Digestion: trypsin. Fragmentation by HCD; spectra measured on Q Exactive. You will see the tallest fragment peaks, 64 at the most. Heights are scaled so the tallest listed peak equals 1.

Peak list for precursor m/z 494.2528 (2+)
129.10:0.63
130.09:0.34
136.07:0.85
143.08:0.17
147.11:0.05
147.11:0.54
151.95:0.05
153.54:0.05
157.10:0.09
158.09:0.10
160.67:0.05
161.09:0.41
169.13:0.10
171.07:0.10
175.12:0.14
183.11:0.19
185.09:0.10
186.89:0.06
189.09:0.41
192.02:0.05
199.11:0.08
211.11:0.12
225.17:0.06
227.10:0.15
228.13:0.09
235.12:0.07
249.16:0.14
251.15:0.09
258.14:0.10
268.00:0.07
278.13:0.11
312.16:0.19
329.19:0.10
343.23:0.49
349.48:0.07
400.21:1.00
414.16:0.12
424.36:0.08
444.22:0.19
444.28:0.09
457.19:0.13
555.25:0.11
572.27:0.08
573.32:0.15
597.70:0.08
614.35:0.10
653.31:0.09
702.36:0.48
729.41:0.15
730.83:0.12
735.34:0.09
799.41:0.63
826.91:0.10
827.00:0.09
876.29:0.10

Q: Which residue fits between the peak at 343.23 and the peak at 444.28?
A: The peaks are 101.05 apart, matching threonine (T) with residue mass 101.05.

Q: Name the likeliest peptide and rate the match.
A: STPEETPVK
Confidence: 0.99
Other possibilities: none close

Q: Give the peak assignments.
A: 129.10 is y1-H2O | 130.09 is y1-NH3 | 147.11 is y1 | 161.09 is a2 | 171.07 is b2-H2O | 189.09 is b2 | 199.11 is int(TP) | 227.10 is int(PE) | 258.14 is a3 | 343.23 is y3 | 400.21 is y7^2+ | 444.28 is y4 | 457.19 is int(TPEE) | 573.32 is y5 | 653.31 is int(PEETPV) | 702.36 is y6 | 799.41 is y7

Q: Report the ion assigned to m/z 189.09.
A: It is b2 at m/z 189.09: the first 2 residues (ST), charge 1+.

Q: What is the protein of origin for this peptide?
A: Phosphopantothenoylcysteine decarboxylase subunit SIS2 (SIS2, P36024), residues 228 to 236.

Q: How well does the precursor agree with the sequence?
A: The theoretical m/z is 494.2533, which gives an error of -1.0 ppm.

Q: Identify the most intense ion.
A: m/z 400.21 is identified as y7^2+, representing the last 7 residues (PEETPVK), charge 2+.